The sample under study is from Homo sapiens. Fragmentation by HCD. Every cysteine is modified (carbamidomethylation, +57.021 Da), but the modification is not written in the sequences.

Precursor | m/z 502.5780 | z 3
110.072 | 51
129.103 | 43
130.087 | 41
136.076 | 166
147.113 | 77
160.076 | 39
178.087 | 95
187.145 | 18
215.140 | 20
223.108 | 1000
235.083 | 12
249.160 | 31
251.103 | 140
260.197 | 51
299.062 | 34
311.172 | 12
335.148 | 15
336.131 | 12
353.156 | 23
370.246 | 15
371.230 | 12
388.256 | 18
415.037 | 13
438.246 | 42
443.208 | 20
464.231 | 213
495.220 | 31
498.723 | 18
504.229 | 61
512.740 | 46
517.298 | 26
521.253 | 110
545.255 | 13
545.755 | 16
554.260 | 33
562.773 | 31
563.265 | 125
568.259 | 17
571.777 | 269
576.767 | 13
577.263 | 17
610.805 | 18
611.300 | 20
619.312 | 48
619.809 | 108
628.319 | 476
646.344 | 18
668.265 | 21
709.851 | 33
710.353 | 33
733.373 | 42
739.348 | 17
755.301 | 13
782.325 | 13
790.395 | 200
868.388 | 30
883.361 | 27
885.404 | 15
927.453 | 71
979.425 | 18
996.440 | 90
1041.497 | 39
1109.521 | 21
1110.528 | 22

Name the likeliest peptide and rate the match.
{"SYITNHGSEEQIK": 0.99}

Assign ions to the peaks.
110.072: H immonium
129.103: y1-H2O
130.087: y1-NH3
136.076: Y immonium
147.113: y1
187.145: internal IT-CO
215.140: internal IT
223.108: a2
251.103: b2
260.197: y2
335.148: internal TNH-H2O
353.156: internal TNH
370.246: y3-H2O
371.230: y3-NH3
388.256: y3
464.231: y8 2+
495.220: b9 2+
512.740: y9-NH3 2+
517.298: y4
521.253: y9 2+
562.773: y10-H2O 2+
563.265: y10-NH3 2+
571.777: y10 2+
619.312: y11-H2O 2+
619.809: y11-NH3 2+
628.319: y11 2+
646.344: y5
709.851: y12 2+
710.353: y12 2+ isotope
733.373: y6
790.395: y7
927.453: y8
1041.497: y9

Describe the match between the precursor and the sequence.
The m/z should be 502.5792 in theory, so the error is -2.4 ppm.

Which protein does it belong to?
Long-chain specific acyl-CoA dehydrogenase, mitochondrial (ACADL, P28330), residues 143 to 155.

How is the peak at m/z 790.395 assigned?
It is y7 at m/z 790.395: the last 7 residues (GSEEQIK), charge 1+.